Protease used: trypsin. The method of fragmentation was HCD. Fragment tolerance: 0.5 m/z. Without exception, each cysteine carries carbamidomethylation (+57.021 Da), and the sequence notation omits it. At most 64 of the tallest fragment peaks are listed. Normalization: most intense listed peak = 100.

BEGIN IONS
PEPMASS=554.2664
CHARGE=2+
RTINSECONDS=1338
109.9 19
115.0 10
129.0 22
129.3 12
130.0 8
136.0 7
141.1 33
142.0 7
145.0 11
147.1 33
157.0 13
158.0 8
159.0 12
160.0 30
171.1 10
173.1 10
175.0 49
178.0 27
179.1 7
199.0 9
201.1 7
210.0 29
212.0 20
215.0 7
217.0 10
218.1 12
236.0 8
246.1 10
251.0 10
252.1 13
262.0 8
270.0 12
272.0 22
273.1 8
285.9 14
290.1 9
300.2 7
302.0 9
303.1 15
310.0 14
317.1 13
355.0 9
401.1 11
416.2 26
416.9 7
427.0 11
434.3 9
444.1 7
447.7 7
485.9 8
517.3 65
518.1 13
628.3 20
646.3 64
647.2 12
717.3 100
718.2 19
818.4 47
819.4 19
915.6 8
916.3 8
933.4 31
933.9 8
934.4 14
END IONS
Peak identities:
y2 +AR 246.1
y3 +A 317.1
y4 +V 416.2
y5 +T 517.3
y6 +E 646.3
y7 +A 717.3
y8 +T 818.4
y9 +D 933.4
b3 +SSD 290.1
y3-NH3 300.2
y6-H2O 628.3
b3-H2O 272.0
b5-H2O 444.1
a2 147.1
a3 262.0
b2-H2O or y1-H2O 157.0
y1 or b2 175.0
y5 iso1 518.1
y6 iso1 647.2
y7 iso1 718.2
y8 iso1 819.4
Proposed peptide: SSDTAETVAAR
Probability: 0.99
Other contenders: none close
Error: -1.9 ppm
Bond coverage: 8 of 10
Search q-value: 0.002
Observed mass: 1106.518 Da
Termini: one end was not made by the enzyme
Residues whose order the peaks leave open: A10-R11